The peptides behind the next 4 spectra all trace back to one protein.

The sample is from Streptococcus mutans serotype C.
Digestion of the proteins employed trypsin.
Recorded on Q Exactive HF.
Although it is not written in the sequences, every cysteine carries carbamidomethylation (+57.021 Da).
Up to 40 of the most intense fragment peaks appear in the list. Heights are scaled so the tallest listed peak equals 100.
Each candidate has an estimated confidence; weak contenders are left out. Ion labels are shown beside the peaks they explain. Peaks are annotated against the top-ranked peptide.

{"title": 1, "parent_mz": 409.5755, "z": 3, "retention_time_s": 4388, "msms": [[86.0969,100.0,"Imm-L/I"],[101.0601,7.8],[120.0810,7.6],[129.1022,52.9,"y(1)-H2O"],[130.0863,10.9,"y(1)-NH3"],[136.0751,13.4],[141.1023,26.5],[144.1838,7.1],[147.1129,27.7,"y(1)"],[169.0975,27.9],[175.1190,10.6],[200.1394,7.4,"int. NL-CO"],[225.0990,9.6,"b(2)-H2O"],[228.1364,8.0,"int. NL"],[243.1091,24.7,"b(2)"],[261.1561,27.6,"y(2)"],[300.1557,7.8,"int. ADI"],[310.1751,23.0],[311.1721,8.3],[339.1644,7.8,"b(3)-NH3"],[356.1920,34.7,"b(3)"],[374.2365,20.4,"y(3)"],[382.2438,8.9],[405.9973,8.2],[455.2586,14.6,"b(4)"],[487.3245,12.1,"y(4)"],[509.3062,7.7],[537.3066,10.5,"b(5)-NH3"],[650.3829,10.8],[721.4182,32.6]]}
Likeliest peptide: QNLVVADILNK (99%)

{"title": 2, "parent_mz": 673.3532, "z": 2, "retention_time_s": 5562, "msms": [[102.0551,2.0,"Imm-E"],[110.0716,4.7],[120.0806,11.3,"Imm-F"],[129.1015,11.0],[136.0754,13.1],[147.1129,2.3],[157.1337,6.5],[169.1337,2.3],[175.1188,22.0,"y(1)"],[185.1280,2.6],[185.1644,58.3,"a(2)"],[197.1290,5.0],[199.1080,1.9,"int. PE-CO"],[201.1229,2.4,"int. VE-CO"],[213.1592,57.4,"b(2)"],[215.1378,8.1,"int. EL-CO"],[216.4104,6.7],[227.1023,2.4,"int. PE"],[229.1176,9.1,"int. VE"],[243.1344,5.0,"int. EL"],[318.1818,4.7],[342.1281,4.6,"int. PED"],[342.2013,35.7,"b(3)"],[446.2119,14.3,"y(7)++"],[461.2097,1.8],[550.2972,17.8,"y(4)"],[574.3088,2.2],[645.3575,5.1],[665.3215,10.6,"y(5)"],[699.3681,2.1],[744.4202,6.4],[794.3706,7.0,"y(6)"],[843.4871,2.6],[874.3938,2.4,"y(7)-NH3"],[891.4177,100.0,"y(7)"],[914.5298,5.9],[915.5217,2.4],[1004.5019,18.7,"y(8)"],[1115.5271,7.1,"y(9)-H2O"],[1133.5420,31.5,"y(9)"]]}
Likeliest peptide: LVELPEDFLDR (99%)

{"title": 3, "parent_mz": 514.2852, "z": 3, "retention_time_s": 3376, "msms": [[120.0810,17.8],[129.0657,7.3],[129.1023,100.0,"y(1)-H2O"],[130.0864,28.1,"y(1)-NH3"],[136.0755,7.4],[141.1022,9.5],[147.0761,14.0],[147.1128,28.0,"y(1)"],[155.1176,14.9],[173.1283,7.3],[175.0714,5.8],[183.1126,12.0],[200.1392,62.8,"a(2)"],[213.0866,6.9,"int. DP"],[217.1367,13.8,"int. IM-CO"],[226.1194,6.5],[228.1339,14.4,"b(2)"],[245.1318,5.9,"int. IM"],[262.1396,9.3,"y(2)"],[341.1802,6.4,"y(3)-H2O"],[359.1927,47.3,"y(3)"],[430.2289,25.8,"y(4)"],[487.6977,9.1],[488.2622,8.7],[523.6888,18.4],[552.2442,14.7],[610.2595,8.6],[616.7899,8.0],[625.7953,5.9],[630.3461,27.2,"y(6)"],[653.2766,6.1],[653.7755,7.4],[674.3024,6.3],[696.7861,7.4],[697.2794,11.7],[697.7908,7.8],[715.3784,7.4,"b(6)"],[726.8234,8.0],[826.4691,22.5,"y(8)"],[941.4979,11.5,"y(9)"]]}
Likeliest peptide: NIMLKDPVSIAPDK (99%)

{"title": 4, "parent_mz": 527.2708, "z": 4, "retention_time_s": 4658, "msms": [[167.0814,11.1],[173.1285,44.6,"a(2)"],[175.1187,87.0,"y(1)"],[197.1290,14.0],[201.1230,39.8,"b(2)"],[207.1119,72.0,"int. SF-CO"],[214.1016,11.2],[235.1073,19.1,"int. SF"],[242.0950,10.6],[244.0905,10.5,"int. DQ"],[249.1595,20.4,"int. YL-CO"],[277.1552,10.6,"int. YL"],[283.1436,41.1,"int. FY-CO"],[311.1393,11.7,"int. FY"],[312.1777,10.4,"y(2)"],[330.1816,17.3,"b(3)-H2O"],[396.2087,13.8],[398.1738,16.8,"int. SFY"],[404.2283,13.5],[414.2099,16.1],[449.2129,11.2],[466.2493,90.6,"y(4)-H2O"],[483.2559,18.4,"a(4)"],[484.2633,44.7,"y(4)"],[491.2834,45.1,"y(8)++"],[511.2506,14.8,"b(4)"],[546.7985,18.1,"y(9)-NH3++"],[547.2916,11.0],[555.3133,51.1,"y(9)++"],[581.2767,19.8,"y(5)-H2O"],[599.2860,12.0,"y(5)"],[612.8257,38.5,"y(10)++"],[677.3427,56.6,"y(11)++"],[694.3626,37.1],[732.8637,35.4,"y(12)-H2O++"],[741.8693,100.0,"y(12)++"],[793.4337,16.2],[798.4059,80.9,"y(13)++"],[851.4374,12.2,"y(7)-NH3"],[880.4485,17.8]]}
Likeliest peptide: ISFYLEEDQLLRDTAHR (99%)

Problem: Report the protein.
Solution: Quaternary amine transport ATP-binding protein (IGS65_007385, A0AAX1K1G4).

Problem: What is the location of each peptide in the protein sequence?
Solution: LVELPEDFLDR (125-135), NIMLKDPVSIAPDK (257-270), QNLVVADILNK (311-321), ISFYLEEDQLLRDTAHR (322-338).

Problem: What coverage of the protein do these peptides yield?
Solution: The peptides cover 53 of the 383 residues, i.e. 14%.